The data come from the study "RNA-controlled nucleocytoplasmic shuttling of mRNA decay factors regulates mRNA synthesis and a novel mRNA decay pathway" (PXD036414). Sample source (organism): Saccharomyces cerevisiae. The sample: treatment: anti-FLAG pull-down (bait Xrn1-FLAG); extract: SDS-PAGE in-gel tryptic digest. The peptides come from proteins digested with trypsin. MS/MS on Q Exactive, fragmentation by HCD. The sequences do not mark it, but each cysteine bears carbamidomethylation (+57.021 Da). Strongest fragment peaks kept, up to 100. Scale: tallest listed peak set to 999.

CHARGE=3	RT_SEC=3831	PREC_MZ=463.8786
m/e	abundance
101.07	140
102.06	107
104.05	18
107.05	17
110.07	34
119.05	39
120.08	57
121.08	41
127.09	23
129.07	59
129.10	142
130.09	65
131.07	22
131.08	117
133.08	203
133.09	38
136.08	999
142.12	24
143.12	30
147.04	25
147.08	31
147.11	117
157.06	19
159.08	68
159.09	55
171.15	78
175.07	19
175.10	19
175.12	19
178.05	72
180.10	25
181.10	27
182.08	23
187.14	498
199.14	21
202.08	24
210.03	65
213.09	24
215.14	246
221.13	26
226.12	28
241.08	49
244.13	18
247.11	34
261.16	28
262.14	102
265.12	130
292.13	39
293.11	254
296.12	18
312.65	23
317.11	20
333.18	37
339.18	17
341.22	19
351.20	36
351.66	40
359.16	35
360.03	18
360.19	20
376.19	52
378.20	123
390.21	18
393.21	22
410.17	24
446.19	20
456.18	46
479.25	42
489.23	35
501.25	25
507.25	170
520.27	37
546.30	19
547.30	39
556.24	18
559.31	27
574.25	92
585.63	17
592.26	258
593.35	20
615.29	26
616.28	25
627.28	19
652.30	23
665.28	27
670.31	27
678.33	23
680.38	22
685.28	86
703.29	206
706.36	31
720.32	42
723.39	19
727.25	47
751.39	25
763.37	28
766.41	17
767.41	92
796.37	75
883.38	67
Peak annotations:
mz,ion
147.11,y1
262.14,y2
592.26,y5
720.32,y6
883.38,y7
215.14,b2
378.20,b3
507.25,b4
670.31,b5
129.10,y1-H2O
130.09,y1-NH3
244.13,y2-H2O
359.16,y3-NH3
446.19,y4-NH3
574.25,y5-H2O
703.29,y6-NH3
351.66,y6-H2O++
360.19,b3-H2O
489.23,b4-H2O
652.30,b5-H2O
187.14,a2
479.25,a4
202.08,internal SN
265.12,internal YE-CO
292.13,internal YQ
293.11,internal YE
317.11,internal SND
456.18,internal YEY
101.07,imm Q
102.06,imm E
136.08,imm Y
First choice: TIYEYQESNDK (99%)
Molecular formula: C60H88N14O24; Mass error: +3.1 ppm; Backbone bonds with an ion: 7 of 10; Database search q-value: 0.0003; Source protein: 5'-3' exoribonuclease 1 (XRN1, P22147); Protein positions: 814-824; Precursor neutral mass: 1388.614 Da